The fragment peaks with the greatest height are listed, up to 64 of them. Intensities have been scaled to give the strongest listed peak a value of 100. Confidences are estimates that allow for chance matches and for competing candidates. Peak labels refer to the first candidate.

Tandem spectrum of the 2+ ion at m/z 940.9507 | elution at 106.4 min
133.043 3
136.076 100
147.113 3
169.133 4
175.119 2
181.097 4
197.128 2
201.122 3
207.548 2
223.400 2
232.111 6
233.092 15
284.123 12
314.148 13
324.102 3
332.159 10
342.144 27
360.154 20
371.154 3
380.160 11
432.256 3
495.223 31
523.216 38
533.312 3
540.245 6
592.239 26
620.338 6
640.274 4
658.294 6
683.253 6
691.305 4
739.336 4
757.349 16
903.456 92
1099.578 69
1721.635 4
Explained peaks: 136.076 is imm Y | 903.456 is y8 | 1099.578 is y10 | 523.216 is b4 | 495.223 is a4 | 342.144 is b3-H2O | 360.154 is b3 | 284.123 is internal PGE | 332.159 is a3 | 620.338 is y5 | 683.253 is b5 | 169.133 is internal VP-CO | 324.102 is internal YC(cam) | 533.312 is y4 | 432.256 is y3 | 371.154 is internal PGES | 147.113 is y1 | 133.043 is imm C(cam) | 197.128 is internal VP
ID: (pyro)-QTFYC(cam)VPVPGESTWVK, secure, 99%
Matched intensity: 77%
Bond coverage: 9 of 15
Protein match: Mini-chromosome maintenance complex-binding protein (MCMBP, Q9BTE3)
Protein positions: 127-142
Neutral mass: 1879.887 Da
Stretches of unproven order: Q1-F3, P7-V8, P9-E11, W14-V15

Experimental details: The sample derives from Homo sapiens. Recorded for this sample: material: cultured cells; fraction: HILIC fraction 12. Proteins were proteolysed with trypsin. Fragmentation by HCD.